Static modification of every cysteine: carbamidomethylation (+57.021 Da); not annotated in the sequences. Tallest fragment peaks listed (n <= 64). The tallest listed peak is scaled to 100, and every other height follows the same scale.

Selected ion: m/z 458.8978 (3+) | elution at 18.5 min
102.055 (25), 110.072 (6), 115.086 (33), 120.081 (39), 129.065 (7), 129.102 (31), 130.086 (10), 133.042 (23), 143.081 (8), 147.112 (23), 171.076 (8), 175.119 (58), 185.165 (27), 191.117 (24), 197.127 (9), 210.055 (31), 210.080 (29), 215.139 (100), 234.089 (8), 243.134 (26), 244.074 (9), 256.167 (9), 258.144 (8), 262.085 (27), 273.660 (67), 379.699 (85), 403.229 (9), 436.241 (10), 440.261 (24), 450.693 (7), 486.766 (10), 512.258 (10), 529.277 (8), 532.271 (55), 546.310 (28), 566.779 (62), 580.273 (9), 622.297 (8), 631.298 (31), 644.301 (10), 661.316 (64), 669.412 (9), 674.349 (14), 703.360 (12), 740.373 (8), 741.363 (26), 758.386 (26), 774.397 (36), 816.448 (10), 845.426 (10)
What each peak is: y1 +R at 175.12, y5 at 546.31, y5²⁺ at 273.66, y7 +PD at 758.39, y7²⁺ at 379.70, y8²⁺ +L at 436.24, y9²⁺ +T at 486.77, y10²⁺ +C at 566.78, y11²⁺ +E at 631.30, b2 +LE at 243.13, y5-NH3 at 529.28, y7-H2O at 740.37, y7-NH3 at 741.36, y11-H2O²⁺ at 622.30, a2 at 215.14, internal-CT-CO at 234.09, internal-CT-H2O at 244.07, internal-CT at 262.09, immonium E at 102.06, immonium C(cam) at 133.04
Plausible peptides:
#1 LECTLPDGTGRR, almost certain, 99%
Modified residues: only the fixed ones | Chemical formula: C55H95N19O20S | Monoisotopic mass: 1373.6721 Da | Intensity explained: 53% | Bonds covered: 7 of 11 | Source protein: Nidogen-2 (NID2, Q14112) | Organism: Homo sapiens | Residues whose order the peaks leave open: P6-D7, G8-R11

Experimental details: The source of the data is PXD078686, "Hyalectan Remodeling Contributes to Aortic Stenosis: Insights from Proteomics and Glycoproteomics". Species of origin: Homo sapiens. The digest was prepared with trypsin. The mass spectrometer used was Q Exactive HF, with HCD as the fragmentation method.